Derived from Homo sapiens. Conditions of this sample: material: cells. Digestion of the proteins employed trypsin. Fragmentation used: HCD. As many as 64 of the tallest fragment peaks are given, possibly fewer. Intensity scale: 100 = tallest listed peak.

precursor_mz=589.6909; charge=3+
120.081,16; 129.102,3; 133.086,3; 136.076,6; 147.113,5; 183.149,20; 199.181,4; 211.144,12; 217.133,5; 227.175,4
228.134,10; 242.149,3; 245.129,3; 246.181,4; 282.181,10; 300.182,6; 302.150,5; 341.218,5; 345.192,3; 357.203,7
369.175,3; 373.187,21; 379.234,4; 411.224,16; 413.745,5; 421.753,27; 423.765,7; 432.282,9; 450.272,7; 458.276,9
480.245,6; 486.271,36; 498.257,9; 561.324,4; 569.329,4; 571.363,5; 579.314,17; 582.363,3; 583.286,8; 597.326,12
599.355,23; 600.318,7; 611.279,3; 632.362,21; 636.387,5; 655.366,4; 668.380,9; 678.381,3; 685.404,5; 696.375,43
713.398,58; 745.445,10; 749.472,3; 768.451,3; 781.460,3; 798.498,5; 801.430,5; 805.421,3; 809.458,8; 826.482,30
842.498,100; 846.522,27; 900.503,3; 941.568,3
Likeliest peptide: PFGAILNLVPLAESVVK (prob. 0.99)
PTMs: none
Formula: C84H139N19O22
Error: +9.4 ppm
Explained intensity: 77%
Backbone bonds with an ion: 14 of 16
Order not shown by the fragments: P1-F2, S14-V15
Ion assignments: {"Imm-F": 120.081, "y1-H2O": 129.102, "y1": 147.113, "PL-CO internal": 183.149, "IL-CO internal": 199.181, "PL internal": 211.144, "a2": 217.133, "IL internal": 227.175, "LN internal": 228.134, "GAI internal": 242.149, "b2": 245.129, "y2": 246.181, "PLA internal": 282.181, "b3": 302.150, "ILN internal": 341.218, "a4": 345.192, "b4": 373.187, "PLAE internal": 411.224, "y8++": 421.753, "y4": 432.282, "a5": 458.276, "b5": 486.271, "PLAES internal": 498.257, "y5": 561.324, "a6": 571.363, "PLAESV internal": 597.326, "b6": 599.355, "y6": 632.362, "a7": 685.404, "b7-NH3": 696.375, "b7": 713.398, "y7": 745.445, "b8-NH3": 809.458, "b8": 826.482, "y8": 842.498, "y9": 941.568}